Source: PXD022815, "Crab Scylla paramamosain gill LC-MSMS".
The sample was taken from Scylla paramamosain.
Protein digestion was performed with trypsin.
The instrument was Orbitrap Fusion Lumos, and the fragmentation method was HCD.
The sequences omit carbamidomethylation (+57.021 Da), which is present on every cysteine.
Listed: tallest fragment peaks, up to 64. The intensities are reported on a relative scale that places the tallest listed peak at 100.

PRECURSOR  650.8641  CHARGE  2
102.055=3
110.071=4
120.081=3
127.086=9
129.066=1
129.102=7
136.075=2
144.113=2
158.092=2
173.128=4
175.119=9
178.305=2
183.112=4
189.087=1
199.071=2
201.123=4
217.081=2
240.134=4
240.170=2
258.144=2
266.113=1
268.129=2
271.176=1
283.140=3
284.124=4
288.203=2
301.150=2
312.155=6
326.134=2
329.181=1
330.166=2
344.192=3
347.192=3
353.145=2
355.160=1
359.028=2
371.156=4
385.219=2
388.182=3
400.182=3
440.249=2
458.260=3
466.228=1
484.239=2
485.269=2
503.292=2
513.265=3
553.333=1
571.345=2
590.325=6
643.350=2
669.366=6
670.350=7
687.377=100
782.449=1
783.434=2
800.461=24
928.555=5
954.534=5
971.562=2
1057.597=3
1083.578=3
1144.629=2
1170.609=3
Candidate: LSEK[+43.0058]LPSTNLR
Confidence in the match: 90%
Other candidates: none close
Molecular formula: C55H97N17O19
Calculated monoisotopic mass: 1299.7147 Da
Mass error: -0.8 ppm
Explained intensity: 73%
Protein's organism: Scylla paramamosain
Residues the ladder does not order: L1-S2, T8-N9
Labelled peaks:
m/z 102.055: Imm-E
m/z 158.092: y1-17
m/z 173.128: a2
m/z 175.119: y1
m/z 183.112: b2-18
m/z 189.087: internal ST
m/z 199.071: internal SE-18
m/z 201.123: b2
m/z 217.081: internal SE
m/z 271.176: y2-17
m/z 283.140: internal EK[+43.0058]-18
m/z 288.203: y2
m/z 301.150: internal EK[+43.0058]
m/z 312.155: b3-18
m/z 329.181: internal TNL
m/z 330.166: b3
m/z 344.192: y6(2+)
m/z 385.219: y3-17
m/z 388.182: internal SEK[+43.0058]
m/z 400.182: internal PSTN
m/z 484.239: b4-17
m/z 503.292: y4
m/z 513.265: internal PSTNL
m/z 590.325: y5
m/z 669.366: y6-18
m/z 670.350: y6-17
m/z 687.377: y6
m/z 782.449: y7-18
m/z 783.434: y7-17
m/z 800.461: y7
m/z 954.534: y8-17
m/z 971.562: y8
m/z 1083.578: y9-17
m/z 1170.609: y10-17